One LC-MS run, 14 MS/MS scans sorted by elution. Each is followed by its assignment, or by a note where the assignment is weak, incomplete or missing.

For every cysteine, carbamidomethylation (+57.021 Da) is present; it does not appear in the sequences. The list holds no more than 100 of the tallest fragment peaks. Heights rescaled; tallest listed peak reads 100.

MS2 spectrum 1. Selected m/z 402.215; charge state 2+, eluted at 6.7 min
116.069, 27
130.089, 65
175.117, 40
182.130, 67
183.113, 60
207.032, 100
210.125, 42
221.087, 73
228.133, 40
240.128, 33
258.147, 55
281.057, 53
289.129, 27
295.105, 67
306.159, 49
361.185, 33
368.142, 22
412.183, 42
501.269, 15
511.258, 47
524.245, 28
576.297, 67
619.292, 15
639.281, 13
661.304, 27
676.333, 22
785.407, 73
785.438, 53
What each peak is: none
Call: unassigned

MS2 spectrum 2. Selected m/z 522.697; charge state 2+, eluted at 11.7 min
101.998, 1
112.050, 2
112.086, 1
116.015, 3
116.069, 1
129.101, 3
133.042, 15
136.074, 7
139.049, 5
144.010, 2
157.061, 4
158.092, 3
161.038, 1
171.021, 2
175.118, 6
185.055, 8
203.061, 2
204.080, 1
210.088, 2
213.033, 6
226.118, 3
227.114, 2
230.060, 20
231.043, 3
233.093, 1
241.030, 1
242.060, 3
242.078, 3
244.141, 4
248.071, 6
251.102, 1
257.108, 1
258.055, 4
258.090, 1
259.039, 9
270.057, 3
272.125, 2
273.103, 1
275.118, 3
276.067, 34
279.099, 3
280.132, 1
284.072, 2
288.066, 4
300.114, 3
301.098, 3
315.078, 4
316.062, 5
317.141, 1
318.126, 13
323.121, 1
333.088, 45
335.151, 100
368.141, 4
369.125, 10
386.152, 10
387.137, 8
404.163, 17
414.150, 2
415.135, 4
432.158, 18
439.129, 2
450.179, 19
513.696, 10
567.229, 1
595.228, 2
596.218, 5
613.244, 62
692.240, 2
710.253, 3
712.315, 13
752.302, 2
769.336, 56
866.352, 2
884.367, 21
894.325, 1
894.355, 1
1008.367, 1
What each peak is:
a1: 133.042
imm(Y): 136.074
y1-17: 158.092
y1: 175.118
a2: 248.071
int(YD-28): 251.102
b2-18: 258.055
int(DGV): 272.125
b2: 276.067
int(YD): 279.099
b3-18: 315.078
y2-18: 317.141
y2-17: 318.126
b3: 333.088
y2: 335.151
a4: 404.163
b4-18: 414.150
b4: 432.158
int(YDC): 439.129
y3: 450.179
parent-18(2+): 513.696
a5: 567.229
b5: 595.228
y4-17: 596.218
y4: 613.244
b6-18: 692.240
b6: 710.253
y5: 712.315
y6-17: 752.302
y6: 769.336
y7-18: 866.352
y7: 884.367
Call: CDGVYDCR
Assignment confidence: 0.99
Monoisotopic mass: 1043.3801 Da

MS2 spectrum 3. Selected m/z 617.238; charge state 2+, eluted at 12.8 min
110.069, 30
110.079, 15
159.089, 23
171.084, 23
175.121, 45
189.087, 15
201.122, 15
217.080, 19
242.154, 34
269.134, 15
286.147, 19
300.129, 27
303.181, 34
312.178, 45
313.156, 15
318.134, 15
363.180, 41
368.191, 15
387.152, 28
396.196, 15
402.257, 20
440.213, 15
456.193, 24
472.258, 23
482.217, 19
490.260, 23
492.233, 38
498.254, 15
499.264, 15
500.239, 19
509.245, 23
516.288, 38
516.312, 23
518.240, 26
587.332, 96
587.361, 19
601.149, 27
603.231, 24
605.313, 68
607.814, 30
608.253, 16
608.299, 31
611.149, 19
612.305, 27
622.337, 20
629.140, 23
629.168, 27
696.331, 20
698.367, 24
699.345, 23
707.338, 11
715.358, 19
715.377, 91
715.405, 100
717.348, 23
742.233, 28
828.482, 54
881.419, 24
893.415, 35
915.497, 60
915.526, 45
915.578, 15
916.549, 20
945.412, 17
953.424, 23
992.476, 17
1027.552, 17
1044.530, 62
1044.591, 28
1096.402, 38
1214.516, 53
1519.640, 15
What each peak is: none
Call: no reliable match

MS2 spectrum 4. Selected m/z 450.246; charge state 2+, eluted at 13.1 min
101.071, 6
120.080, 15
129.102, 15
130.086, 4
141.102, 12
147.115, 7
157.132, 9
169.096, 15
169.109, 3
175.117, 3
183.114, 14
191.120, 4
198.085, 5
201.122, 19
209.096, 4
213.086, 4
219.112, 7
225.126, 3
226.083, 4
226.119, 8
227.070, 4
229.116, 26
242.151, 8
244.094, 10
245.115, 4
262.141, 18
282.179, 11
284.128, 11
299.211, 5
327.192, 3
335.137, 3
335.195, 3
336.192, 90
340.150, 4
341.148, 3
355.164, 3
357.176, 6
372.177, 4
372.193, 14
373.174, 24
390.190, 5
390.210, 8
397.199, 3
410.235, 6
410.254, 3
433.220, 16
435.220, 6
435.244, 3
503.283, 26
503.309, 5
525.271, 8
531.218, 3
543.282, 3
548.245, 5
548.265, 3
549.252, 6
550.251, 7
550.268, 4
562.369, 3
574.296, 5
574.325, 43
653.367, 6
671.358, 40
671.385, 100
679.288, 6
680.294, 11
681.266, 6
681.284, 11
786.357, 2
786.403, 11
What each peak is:
imm(Q): 101.071
y1-18: 129.102
y1-17: 130.086
int(PA-28): 141.102
y1: 147.115
int(PA): 169.096
a2: 201.122
int(DP): 213.086
b2: 229.116
int(LQ): 242.151
int(QD): 244.094
y2-17: 245.115
y2: 262.141
int(DPA): 284.128
y6-18(2+): 327.192
y6(2+): 336.192
int(LQD): 357.176
y3-18: 372.193
y3-17: 373.174
y4: 503.283
int(PALQD): 525.271
y5: 574.325
y6-18: 653.367
y6: 671.385
y7: 786.403
Call: LDPALQDK
Assignment confidence: 0.95
Monoisotopic mass: 898.4760 Da; From protein: Golgi apparatus protein 1 (Glg1, Q62638); Protein positions: 623-630

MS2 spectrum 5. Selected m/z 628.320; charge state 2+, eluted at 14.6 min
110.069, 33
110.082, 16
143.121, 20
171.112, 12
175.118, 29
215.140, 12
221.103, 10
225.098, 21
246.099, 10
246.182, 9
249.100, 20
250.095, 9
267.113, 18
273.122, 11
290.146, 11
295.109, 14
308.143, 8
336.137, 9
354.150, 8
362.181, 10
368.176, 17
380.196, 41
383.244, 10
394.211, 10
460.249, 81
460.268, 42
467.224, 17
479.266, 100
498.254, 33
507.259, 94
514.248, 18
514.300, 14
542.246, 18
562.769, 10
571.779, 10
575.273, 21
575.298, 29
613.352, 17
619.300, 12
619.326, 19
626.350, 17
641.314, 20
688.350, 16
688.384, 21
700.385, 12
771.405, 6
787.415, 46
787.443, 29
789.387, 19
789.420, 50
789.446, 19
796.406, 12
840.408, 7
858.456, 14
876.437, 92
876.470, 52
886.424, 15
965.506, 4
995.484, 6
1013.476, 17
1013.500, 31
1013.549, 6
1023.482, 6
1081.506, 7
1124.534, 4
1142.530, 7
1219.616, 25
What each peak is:
imm(H): 110.069
int(GL): 171.112
y1: 175.118
a2: 215.140
int(HS): 225.098
y2-17: 273.122
y2: 290.146
b3-18: 362.181
b3: 380.196
y4: 460.249
b4: 467.224
y9-18(2+): 498.254
y9(2+): 507.259
y10-18(2+): 562.769
y10(2+): 571.779
y5: 575.273
y6: 688.350
y7-18: 771.405
y7: 789.420
y8: 876.437
y9-18: 995.484
y9: 1013.500
b10: 1081.506
y10-18: 1124.534
y10: 1142.530
Call: IEHSTLDGLDR
Assignment confidence: 0.99
Monoisotopic mass: 1254.6204 Da

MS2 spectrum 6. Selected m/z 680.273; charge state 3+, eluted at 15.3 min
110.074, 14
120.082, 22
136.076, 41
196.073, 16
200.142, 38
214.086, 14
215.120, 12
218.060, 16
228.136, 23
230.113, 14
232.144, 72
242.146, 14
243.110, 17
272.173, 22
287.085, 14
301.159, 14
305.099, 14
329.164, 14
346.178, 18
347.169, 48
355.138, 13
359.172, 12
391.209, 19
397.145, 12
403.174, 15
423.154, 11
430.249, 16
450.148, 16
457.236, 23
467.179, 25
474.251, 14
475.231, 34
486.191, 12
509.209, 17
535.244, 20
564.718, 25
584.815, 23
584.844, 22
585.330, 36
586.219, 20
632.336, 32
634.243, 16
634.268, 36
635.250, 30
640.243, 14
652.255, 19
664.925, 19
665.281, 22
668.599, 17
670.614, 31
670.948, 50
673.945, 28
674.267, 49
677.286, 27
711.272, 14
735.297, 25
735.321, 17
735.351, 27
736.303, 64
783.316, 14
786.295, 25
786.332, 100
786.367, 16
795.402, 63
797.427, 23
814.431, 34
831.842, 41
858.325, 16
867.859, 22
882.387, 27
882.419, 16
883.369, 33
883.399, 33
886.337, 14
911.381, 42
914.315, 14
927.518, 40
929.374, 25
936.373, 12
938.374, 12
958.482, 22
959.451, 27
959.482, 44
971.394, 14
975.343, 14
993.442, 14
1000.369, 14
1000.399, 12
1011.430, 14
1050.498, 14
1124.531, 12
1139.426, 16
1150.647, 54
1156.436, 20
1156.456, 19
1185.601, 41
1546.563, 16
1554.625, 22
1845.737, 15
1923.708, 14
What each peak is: none
Call: unidentified

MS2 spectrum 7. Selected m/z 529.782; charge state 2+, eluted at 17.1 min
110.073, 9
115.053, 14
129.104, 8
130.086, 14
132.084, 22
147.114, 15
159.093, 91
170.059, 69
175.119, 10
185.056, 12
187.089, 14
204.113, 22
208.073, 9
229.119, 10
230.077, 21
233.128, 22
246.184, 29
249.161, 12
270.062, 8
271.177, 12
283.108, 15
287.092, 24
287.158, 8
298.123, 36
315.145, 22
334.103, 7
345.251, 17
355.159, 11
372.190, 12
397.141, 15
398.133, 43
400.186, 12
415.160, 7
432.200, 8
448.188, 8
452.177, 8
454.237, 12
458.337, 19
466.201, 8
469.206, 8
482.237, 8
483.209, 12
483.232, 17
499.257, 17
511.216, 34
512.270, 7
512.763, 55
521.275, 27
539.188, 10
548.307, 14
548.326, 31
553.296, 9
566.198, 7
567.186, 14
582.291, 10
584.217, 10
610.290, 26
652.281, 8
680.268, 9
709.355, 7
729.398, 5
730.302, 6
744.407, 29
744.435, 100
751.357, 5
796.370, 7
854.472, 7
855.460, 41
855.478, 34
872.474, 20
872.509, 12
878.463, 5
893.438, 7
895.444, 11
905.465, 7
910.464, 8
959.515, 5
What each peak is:
y1-18: 129.104
y1-17: 130.086
y1: 147.114
imm(W): 159.093
y2: 246.184
b2-17: 298.123
b2: 315.145
y3: 345.251
int(GNDI): 400.186
int(QGND): 415.160
y4: 458.337
parent-17(2+): 521.275
b5-17: 584.217
y7: 744.435
b7-17: 796.370
y8-18: 854.472
y8-17: 855.460
y8: 872.474
b8-17: 895.444
Call: WQGNDIVVK
Assignment confidence: 0.95
Monoisotopic mass: 1057.5556 Da; From protein: Scaffold protein ILK (Ilk, Q99J82); Protein positions: 212-220

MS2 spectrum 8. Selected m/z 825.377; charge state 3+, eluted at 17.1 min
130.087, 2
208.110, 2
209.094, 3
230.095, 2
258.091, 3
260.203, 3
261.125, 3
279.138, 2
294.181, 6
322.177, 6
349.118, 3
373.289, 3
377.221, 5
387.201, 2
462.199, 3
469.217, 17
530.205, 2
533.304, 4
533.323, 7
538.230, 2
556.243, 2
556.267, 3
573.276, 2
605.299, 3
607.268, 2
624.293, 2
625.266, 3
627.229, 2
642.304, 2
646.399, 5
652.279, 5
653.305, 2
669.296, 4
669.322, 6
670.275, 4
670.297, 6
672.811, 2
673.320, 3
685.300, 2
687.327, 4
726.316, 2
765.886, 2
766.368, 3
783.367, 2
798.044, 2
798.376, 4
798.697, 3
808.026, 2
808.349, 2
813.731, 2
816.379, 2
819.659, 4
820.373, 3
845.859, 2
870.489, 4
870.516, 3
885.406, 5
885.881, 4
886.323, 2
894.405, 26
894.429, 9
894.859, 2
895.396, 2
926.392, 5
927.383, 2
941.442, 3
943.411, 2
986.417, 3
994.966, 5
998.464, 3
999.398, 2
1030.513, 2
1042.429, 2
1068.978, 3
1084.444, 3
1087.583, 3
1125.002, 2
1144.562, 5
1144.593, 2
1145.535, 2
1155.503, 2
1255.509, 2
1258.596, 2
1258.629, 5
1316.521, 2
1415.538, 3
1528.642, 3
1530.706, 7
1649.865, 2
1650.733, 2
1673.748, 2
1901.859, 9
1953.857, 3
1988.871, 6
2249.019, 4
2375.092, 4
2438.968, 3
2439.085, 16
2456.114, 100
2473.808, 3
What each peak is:
y1-17: 130.087
b2-18: 208.110
b2-17: 209.094
b3-17: 322.177
int(M(ox)SN): 349.118
int(IM(ox)SN): 462.199
b4-17: 469.217
int(PCGTN): 530.205
y4: 533.304
b5-17: 556.243
b5: 573.276
y5: 646.399
b6-18: 669.296
b6-17: 670.297
b7-18: 766.368
y7: 870.489
y16-18(2+): 885.406
y16-17(2+): 885.881
y16(2+): 894.405
b8-18: 926.392
b8-17: 927.383
y18-17(2+): 986.417
y8: 1030.513
b19-18(2+): 1042.429
b10-18: 1084.444
y20(2+): 1125.002
y10: 1144.562
b21-18(2+): 1155.503
y11: 1258.596
y14: 1530.706
y15-17: 1673.748
y17: 1901.859
y18: 1988.871
y20: 2249.019
Call: QPIM(ox)SNPCGTNNGGCSHLCLIK
Assignment confidence: 0.99
Monoisotopic mass: 2473.0971 Da

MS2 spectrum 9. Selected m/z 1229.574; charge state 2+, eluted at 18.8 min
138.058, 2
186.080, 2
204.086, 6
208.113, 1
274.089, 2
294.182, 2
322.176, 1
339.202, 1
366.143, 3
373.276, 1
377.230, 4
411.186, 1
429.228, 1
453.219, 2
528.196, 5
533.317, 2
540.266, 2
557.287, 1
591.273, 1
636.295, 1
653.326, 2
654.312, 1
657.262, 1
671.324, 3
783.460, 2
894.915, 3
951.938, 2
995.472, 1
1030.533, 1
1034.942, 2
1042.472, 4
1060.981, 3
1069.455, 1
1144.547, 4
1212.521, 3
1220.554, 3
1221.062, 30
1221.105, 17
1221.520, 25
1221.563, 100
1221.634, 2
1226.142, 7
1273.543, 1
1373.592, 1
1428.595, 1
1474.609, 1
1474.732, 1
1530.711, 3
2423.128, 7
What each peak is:
b3-17: 322.176
b3: 339.202
y3: 373.276
b4-17: 453.219
y4: 533.317
b6: 671.324
y6: 783.460
y8: 1030.533
b10-17: 1069.455
y10: 1144.547
parent-18(2+): 1220.554
parent-17(2+): 1221.062
b14: 1428.595
y14: 1530.711
Call: QPIMSNPCGTNNGGCSHLCLIK
Assignment confidence: 0.90
Monoisotopic mass: 2457.1021 Da

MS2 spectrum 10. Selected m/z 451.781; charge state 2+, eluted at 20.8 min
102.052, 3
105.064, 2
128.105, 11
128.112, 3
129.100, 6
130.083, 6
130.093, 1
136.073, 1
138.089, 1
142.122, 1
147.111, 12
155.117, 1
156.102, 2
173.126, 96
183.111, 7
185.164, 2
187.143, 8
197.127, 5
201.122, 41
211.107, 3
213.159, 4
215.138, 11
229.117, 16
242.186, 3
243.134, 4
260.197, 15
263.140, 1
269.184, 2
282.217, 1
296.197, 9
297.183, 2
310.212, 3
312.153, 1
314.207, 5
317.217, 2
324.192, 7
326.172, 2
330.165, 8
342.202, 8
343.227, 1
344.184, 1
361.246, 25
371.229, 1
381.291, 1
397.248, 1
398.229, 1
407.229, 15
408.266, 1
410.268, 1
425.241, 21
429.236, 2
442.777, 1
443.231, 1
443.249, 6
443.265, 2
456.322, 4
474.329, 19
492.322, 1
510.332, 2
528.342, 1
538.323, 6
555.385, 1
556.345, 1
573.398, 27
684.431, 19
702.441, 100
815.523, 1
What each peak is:
y1: 147.111
a2: 173.126
b2-18: 183.111
int(VL-28): 185.164
int(LT-28): 187.143
int(LT-18): 197.127
b2: 201.122
int(EV-18): 211.107
int(VL): 213.159
int(LT): 215.138
int(EV): 229.117
y2-18: 242.186
int(IE): 243.134
y2: 260.197
int(VLT-18): 296.197
b3-18: 312.153
int(VLT): 314.207
int(IEV-18): 324.192
b3: 330.165
int(IEV): 342.202
y3: 361.246
y7(2+): 408.266
b4: 429.236
parent-18(2+): 442.777
int(EVLT): 443.249
parent-17(2+): 443.265
y4-18: 456.322
y4: 474.329
y5-18: 555.385
y5: 573.398
y6-18: 684.431
y6: 702.441
y7: 815.523
Call: SIEVLTLK
Assignment confidence: 0.99
Monoisotopic mass: 901.5484 Da

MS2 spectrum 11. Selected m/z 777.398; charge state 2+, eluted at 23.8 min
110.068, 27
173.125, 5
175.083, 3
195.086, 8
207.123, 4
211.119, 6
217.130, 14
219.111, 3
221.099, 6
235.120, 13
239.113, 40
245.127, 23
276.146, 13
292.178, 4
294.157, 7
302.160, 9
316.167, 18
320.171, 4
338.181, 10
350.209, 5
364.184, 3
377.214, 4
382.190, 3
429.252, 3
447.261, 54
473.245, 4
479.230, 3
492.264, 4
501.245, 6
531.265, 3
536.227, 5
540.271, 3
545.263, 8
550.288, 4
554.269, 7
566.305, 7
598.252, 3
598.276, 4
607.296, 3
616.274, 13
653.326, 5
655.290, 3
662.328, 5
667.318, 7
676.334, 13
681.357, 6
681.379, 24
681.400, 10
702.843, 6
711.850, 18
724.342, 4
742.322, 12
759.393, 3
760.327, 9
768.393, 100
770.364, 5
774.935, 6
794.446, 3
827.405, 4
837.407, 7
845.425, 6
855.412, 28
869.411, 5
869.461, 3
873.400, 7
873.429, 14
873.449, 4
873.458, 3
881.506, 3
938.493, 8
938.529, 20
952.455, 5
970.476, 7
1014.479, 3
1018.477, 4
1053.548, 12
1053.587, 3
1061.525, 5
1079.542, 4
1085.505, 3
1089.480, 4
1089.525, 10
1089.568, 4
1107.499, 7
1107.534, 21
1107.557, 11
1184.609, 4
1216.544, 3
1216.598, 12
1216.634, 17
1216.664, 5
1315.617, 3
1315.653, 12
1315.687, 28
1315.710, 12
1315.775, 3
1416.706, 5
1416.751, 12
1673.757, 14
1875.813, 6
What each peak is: none
Call: no reliable match

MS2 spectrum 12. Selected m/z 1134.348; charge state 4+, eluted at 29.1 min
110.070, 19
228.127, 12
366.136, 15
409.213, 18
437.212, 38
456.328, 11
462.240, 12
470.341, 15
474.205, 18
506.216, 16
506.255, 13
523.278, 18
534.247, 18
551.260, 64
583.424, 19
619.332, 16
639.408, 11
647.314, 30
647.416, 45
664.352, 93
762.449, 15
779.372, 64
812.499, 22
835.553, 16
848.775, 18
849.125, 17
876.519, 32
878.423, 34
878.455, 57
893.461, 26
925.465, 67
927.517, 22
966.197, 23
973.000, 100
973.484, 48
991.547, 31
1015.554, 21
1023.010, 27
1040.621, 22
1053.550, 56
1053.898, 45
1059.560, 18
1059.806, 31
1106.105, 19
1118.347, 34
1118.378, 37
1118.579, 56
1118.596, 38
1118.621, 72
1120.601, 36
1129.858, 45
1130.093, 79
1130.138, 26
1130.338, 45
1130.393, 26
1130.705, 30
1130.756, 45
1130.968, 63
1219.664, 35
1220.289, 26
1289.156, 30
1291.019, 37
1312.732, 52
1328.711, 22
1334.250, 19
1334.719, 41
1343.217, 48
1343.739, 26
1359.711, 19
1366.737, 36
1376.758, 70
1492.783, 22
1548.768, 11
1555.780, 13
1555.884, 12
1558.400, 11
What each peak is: none
Call: not identified

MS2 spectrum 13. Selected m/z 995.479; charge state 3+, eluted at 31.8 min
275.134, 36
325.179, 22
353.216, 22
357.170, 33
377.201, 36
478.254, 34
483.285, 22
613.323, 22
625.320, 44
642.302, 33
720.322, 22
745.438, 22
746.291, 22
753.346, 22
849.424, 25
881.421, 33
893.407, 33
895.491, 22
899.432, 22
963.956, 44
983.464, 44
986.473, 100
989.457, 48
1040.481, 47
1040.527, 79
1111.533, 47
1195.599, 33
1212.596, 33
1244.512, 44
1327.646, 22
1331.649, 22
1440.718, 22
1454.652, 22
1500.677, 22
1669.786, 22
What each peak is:
b3: 357.170
y3: 377.201
y5: 625.320
b6: 642.302
b7-17: 753.346
y17(2+): 963.956
y8: 983.464
parent-18(3+): 989.457
y9: 1040.481
y10: 1111.533
Call: QVEVDAQQCMLEILDTAGTEQFTAMR
Assignment confidence: 0.90
Monoisotopic mass: 2983.3725 Da

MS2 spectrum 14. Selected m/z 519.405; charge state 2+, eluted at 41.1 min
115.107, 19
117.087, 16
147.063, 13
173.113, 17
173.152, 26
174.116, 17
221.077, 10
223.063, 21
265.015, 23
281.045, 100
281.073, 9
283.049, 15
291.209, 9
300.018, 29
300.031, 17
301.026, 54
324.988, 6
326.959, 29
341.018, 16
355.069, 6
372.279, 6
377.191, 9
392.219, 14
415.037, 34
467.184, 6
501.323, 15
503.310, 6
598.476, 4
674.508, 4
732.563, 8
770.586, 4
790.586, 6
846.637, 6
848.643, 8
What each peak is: none
Call: no peptide assigned

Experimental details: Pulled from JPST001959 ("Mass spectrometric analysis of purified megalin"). The sample was obtained from Rattus rattus. The sample: extract: purified megalin with co-purified proteins. The proteins had been digested by trypsin. Acquired on TripleTOF 5600.